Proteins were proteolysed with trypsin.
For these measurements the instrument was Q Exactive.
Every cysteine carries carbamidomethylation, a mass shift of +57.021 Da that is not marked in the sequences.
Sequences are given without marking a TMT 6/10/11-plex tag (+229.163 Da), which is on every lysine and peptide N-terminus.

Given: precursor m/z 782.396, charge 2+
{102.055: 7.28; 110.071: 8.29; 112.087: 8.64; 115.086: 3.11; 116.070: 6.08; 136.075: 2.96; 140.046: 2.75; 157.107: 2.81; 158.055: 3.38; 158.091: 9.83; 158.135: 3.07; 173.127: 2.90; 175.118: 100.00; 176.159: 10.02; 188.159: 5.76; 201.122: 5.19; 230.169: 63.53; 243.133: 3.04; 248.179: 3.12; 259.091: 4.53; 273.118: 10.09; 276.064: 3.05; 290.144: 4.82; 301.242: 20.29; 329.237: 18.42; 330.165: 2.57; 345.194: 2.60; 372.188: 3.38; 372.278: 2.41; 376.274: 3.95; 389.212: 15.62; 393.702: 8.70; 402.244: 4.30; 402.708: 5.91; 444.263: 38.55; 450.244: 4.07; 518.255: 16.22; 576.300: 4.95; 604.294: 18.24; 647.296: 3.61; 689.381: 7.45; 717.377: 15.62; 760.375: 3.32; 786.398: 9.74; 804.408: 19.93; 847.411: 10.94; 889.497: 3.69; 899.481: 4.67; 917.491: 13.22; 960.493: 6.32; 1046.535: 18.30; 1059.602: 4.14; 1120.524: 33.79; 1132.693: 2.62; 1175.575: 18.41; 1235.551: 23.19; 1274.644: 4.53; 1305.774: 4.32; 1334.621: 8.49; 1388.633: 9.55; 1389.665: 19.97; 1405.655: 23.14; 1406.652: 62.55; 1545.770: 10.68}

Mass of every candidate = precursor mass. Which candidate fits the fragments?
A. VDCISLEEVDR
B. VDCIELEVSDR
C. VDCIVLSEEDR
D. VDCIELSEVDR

A - VDCISLEEVDR. b and y ion matches: 20 for A, 12 for B, 12 for C and 16 for D.

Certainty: confident, 99%
Labelled peaks:
Imm-E: 102.055
Imm-R-NH3: 112.087
y1-H2O: 157.107
y1-NH3: 158.091
int. IS-CO: 173.127
y1: 175.118
int. IS: 201.122
cleaved tag: 230.169
int. LE: 243.133
int. EE: 259.091
y2-NH3: 273.118
int. DC: 276.064
y2: 290.144
a1: 301.242
b1: 329.237
int. SLE: 330.165
y3-NH3: 372.188
y3: 389.212
b2: 444.263
y4: 518.255
a3: 576.300
b3: 604.294
y5: 647.296
a4: 689.381
b4: 717.377
y6: 760.375
b5-H2O: 786.398
b5: 804.408
y7: 847.411
a6: 889.497
b6-H2O: 899.481
b6: 917.491
y8: 960.493
b7: 1046.535
y9: 1120.524
b8: 1175.575
y10: 1235.551
b9: 1274.644
b10: 1389.665